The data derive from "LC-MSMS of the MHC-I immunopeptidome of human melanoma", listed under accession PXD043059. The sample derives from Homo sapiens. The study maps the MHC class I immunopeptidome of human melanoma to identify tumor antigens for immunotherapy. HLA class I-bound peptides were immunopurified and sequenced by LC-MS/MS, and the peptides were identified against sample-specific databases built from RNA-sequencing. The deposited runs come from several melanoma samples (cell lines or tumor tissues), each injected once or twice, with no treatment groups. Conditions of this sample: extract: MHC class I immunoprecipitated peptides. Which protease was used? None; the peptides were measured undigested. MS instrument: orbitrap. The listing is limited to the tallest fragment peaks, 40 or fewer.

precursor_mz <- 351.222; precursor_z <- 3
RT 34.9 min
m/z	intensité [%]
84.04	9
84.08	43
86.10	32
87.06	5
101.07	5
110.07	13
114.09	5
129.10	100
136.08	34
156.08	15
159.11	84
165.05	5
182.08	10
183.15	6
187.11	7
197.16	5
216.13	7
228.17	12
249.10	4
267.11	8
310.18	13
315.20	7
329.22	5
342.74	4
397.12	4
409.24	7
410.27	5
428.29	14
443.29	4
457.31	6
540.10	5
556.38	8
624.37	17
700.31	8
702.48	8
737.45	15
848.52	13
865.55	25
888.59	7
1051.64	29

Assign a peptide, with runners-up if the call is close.
SVKISKVKY (99%)

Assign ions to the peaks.
m/z 84.08: imm(K-NH3)
m/z 86.10: imm(L/I)
m/z 136.08: imm(Y)
m/z 159.11: a2
m/z 182.08: y1
m/z 187.11: b2
m/z 216.13: internal-SK
m/z 228.17: internal-VK
m/z 310.18: y2
m/z 315.20: b3
m/z 329.22: internal-KIS
m/z 409.24: y3
m/z 410.27: b4-H2O
m/z 428.29: b4
m/z 443.29: internal-SKVK
m/z 457.31: internal-KISK
m/z 624.37: y5
m/z 737.45: y6
m/z 848.52: y7-NH3
m/z 865.55: y7